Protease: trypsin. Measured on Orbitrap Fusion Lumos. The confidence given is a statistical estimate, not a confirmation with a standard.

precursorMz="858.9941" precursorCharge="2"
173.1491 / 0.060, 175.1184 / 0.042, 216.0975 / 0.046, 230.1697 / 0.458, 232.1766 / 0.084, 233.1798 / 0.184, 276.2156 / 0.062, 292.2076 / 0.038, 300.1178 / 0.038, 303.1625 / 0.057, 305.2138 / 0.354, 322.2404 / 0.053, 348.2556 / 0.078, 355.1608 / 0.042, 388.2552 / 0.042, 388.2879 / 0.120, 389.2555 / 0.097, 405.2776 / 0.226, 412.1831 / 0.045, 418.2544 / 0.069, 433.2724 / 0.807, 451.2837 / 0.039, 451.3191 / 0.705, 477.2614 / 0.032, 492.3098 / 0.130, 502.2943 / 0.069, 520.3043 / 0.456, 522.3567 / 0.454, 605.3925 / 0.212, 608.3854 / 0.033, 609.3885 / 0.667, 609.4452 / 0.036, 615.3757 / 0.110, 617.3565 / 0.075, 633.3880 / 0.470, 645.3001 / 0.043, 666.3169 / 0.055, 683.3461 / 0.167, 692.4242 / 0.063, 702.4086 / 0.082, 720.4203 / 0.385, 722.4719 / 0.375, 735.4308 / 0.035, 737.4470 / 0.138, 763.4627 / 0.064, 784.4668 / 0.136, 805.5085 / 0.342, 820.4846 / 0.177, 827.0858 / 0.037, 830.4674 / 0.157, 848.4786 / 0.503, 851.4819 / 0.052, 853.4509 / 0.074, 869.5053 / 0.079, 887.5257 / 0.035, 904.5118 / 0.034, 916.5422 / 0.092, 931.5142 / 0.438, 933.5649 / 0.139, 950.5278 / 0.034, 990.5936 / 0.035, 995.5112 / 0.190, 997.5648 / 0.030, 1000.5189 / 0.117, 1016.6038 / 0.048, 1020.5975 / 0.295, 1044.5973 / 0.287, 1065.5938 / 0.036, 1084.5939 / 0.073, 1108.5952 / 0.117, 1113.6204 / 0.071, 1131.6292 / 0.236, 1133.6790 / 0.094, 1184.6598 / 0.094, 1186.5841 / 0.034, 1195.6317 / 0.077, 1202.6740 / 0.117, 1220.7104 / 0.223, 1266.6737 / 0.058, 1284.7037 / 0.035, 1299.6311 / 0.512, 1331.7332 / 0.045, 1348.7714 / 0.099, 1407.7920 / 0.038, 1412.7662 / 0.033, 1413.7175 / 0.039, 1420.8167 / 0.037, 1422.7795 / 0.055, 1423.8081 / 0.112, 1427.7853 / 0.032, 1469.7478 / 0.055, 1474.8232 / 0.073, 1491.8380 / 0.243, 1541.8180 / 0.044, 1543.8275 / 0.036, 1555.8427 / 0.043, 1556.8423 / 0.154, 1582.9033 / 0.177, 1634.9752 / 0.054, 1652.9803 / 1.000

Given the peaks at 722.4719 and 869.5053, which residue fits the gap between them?
The observed gap, 147.0334, agrees with the residue mass of methionine (M) with oxidation, 147.0354.

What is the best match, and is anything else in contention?
(tmtpro)-QSLSQM(ox)LSAK(tmtpro)
Assignment confidence: 0.99

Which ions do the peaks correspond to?
216.10 -> int. SQ, 305.21 -> cleaved tag, 405.28 -> a(1), 433.27 -> b(1), 451.32 -> y(1), 492.31 -> a(2), 502.29 -> b(2)-H2O, 520.30 -> b(2), 522.36 -> y(2), 605.39 -> a(3), 609.39 -> y(3), 615.38 -> b(3)-H2O, 633.39 -> b(3), 692.42 -> a(4), 702.41 -> b(4)-H2O, 720.42 -> b(4), 722.47 -> y(4), 805.51 -> y(5)-CH4SO, 820.48 -> a(5), 830.47 -> b(5)-H2O, 848.48 -> b(5), 869.51 -> y(5), 931.51 -> b(6)-CH4SO, 933.56 -> y(6)-CH4SO, 995.51 -> b(6), 997.56 -> y(6), 1020.60 -> y(7)-CH4SO, 1044.60 -> b(7)-CH4SO, 1084.59 -> y(7), 1108.60 -> b(7), 1131.63 -> b(8)-CH4SO, 1133.68 -> y(8)-CH4SO, 1195.63 -> b(8), 1202.67 -> b(9)-CH4SO, 1220.71 -> y(9)-CH4SO, 1266.67 -> b(9), 1284.70 -> y(9)